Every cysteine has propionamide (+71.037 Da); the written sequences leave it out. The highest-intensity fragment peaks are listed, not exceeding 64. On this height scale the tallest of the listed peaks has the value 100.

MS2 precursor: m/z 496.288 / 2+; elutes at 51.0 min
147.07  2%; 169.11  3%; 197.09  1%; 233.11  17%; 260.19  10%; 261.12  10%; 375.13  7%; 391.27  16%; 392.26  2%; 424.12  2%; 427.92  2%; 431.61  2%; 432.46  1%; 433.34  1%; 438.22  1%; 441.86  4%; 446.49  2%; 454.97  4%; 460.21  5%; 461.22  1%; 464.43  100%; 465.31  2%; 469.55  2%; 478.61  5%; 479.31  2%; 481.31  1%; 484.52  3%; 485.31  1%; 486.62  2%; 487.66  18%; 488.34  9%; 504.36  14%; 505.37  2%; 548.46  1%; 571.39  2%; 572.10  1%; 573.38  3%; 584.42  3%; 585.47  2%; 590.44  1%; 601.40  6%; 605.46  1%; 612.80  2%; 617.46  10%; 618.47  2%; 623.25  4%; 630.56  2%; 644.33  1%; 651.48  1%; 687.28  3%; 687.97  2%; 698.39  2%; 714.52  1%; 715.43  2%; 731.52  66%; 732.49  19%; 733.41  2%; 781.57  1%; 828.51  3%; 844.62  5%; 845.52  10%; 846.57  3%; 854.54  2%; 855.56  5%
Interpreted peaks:
147.07: y1
260.19: y2
391.27: y3
504.36: y4
617.46: y5
731.52: y6
844.62: y7
261.12: b2
375.13: b3
488.34: b4
601.40: b5
845.52: b7
584.42: b5-NH3
715.43: b6-NH3
828.51: b7-NH3
233.11: a2
573.38: a5
487.66: precursor-H2O^2
392.26: y3 iso1
505.37: y4 iso1
618.47: y5 iso1
846.57: b7 iso1
Top hit: M(ox)INILMIK (0.99)
PTMs: oxidation on M1
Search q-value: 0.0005
Precursor neutral mass: 990.561 Da

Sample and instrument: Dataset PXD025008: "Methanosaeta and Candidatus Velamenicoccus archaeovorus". Recorded for this sample: run type: fraction series; organism: Methanosaeta and Candidatus Velamenicoccus archaeovorus (enrichment culture); material: cells; medium: methanogenic medium with limonene as carbon source; fraction: gel slice 10. The protein sample was treated with trypsin for digestion. The mass spectrometer used was LTQ Orbitrap Velos, with CID as the fragmentation method. MS2 resolution: low (0.5 m/z tolerance).